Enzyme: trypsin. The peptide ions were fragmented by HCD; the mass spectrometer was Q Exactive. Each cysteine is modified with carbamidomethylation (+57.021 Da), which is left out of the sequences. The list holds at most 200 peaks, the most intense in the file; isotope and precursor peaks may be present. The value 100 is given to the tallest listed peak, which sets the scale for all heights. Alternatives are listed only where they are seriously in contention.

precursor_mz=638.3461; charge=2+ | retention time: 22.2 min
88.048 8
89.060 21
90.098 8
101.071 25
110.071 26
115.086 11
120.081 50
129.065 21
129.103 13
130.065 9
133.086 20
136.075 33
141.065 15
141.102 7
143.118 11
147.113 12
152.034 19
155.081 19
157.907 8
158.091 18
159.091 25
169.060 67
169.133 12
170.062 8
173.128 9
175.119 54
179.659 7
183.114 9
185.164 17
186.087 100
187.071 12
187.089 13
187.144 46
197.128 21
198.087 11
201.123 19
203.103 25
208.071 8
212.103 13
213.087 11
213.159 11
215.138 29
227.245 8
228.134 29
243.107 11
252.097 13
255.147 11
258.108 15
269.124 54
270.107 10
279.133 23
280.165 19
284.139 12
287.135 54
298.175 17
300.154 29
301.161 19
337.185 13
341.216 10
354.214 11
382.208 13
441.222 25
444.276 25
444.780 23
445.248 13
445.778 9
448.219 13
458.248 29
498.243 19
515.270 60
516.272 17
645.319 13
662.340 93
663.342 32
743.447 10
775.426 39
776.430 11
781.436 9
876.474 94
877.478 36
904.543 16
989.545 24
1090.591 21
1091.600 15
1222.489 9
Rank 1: GQTLTIFGPWR (99%)
Modifications: none | Precursor mass error: +0.4 ppm | Explained intensity: 60% | Precursor neutral mass: 1274.678 Da | Order taken from the database: G1-Q2, P9-W10
What each peak is: 101.07 -> Imm-Q; 120.08 -> Imm-F; 155.08 -> GP internal; 158.09 -> a2; 159.09 -> Imm-W; 169.06 -> b2-NH3; 170.06 -> b2-NH3 M+1; 175.12 -> y1; 186.09 -> b2; 187.09 -> b2 M+1; 187.14 -> TL-CO internal; 197.13 -> TL-H2O internal; 215.14 -> TL internal; 269.12 -> b3-H2O; 270.11 -> b3-NH3; 284.14 -> PW internal; 287.14 -> b3; 382.21 -> b4-H2O; 441.22 -> y3-NH3; 458.25 -> y3; 498.24 -> y4-NH3; 515.27 -> y4; 516.27 -> y4 M+1; 645.32 -> y5-NH3; 662.34 -> y5; 663.34 -> y5 M+1; 775.43 -> y6; 776.43 -> y6 M+1; 876.47 -> y7; 877.48 -> y7 M+1; 989.55 -> y8; 1090.59 -> y9; 1091.60 -> y9 M+1